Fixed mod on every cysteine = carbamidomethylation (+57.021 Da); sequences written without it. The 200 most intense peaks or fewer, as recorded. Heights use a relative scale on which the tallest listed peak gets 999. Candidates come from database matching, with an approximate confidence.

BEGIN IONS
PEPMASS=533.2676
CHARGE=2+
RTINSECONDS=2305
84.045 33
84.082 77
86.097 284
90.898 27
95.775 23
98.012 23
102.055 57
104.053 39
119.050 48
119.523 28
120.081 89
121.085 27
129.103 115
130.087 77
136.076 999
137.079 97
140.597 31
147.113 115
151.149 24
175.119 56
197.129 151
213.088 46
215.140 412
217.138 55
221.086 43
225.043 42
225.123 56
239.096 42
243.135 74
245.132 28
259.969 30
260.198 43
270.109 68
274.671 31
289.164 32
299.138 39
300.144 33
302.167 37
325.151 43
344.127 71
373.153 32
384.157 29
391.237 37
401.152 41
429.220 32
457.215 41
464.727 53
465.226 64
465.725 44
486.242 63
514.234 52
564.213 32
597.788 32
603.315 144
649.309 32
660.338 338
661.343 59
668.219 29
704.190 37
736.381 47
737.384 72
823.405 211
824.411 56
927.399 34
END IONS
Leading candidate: ELYGPDMIK
Assignment confidence: 0.99
Lower-ranked matches: none in contention
Monoisotopic mass: 1064.5212 Da
Explained intensity: 71%
Bond coverage: 6 of 8
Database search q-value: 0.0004
Precursor neutral mass: 1064.521 Da
Residues whose order the peaks leave open: E1-L2, P5-D6
Peak identities: 147.113 (y_1 +K), 260.198 (y_2 +I), 391.237 (y_3 +M), 603.315 (y_5 +PD), 302.167 (y_5^2+), 660.338 (y_6 +G), 823.405 (y_7 +Y), 243.135 (b_2 +EL), 129.103 (y_1-H2O), 130.087 (y_1-NH3), 225.123 (b_2-H2O), 102.055 (a_1), 215.140 (a_2), 213.088 (internal-PD), 217.138 (internal-MI-CO), 245.132 (internal-MI), 270.109 (internal-GPD), 344.127 (internal-PDM), 401.152 (internal-GPDM), 457.215 (internal-PDMI), 84.045 (imm. E-H2O), 84.082 (imm. K-NH3), 86.097 (imm. L/I), 104.053 (imm. M), 136.076 (imm. Y), 137.079 (imm. Y isotope), 661.343 (y_6 isotope), 824.411 (y_7 isotope)

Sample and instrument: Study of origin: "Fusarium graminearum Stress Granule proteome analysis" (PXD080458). Sample: Fusarium graminearum. Sample conditions: extract: stress granule-enriched fraction. The peptides come from proteins digested with trypsin. Analysis was carried out on Q Exactive.